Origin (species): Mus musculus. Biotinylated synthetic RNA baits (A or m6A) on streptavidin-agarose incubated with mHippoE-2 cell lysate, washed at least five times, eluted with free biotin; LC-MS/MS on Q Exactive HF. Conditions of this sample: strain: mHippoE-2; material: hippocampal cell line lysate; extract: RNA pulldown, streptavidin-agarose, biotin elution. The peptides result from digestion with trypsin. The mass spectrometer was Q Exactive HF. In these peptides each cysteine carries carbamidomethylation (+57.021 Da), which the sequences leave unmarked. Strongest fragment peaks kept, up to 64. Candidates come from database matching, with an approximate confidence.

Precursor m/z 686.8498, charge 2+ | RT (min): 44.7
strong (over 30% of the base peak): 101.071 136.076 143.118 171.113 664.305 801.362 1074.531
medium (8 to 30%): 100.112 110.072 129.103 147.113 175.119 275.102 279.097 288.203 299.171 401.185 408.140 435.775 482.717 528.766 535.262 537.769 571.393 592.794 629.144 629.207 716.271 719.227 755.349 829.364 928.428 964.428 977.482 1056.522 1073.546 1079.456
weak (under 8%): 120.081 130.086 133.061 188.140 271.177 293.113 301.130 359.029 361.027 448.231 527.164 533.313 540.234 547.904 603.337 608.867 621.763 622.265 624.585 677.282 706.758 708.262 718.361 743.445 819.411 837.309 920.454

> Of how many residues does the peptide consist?
Number of residues: 13.

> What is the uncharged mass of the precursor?
1371.685 Da = 2 × (m/z − 1.00728).

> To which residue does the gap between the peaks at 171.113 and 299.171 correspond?
The observed gap, 128.058, agrees with the residue mass of glutamine (Q), 128.059.

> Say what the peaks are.
mz,ion
147.11,y1
603.34,y5
718.36,y6
819.41,y7
920.45,y8
977.48,y9
1074.53,y10
537.77,y10^2
171.11,b2
299.17,b3
129.10,y1-H2O
130.09,y1-NH3
1056.52,y10-H2O
528.77,y10-H2O^2
592.79,y11-H2O^2
143.12,a2
271.18,a3
101.07,imm Q

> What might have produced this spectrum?
GLQPGTTDQ[Deamidated]DLVK (prob. 0.95)

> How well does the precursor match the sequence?
The calculated m/z equals 686.8514; accordingly, the error equals -2.3 ppm.

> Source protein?
RNA-binding motif, single-stranded-interacting protein 2 (Rbms2, Q8VC70), residues 64 to 76.